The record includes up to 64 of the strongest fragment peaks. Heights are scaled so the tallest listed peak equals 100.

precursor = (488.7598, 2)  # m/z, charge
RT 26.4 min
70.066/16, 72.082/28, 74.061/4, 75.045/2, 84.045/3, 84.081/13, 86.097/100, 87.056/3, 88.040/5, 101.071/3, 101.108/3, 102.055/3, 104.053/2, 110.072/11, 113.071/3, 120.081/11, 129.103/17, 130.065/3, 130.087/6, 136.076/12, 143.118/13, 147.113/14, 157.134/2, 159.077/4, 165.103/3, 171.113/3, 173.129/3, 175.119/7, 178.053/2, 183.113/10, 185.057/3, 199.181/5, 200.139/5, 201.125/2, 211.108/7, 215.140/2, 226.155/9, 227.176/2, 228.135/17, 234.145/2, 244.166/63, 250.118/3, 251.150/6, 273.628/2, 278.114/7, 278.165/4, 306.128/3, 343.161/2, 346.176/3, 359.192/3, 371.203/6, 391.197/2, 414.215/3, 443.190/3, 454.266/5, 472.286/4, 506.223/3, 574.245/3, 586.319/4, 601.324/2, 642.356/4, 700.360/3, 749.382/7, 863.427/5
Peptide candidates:
1. LNYNLDPK, probability 50%
2. INYGGEVPK, probability 35%
3. INYGGDIPK, probability 15%
Different peptides fit this precursor.
Neutral mass: 975.505 Da
Marked peaks under the best match: {"imm(P)": 70.066, "imm(K-17)": 84.081, "imm(L/I)": 86.097, "imm(N)": 87.056, "imm(D)": 88.040, "imm(K)": 101.108, "y1-18": 129.103, "y1-17": 130.087, "imm(Y)": 136.076, "y1": 147.113, "a2": 200.139, "b2-17": 211.108, "y2-18": 226.155, "b2": 228.135, "y2": 244.166, "int NY-28": 250.118, "int NY": 278.114, "int NLD": 343.161, "y3": 359.192, "b3": 391.197, "y4-18": 454.266, "int YNLD": 506.223, "y5": 586.319, "y6": 749.382, "y7": 863.427}

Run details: Species sampled: Mus musculus. Experimental condition: strain: B16F10; material: cells; genotype: stable expression of TurboID-MFN2; extract: streptavidin pull-down of biotinylated proteins. Digested with trypsin. MS2 spectra: HCD, acquired on Q Exactive.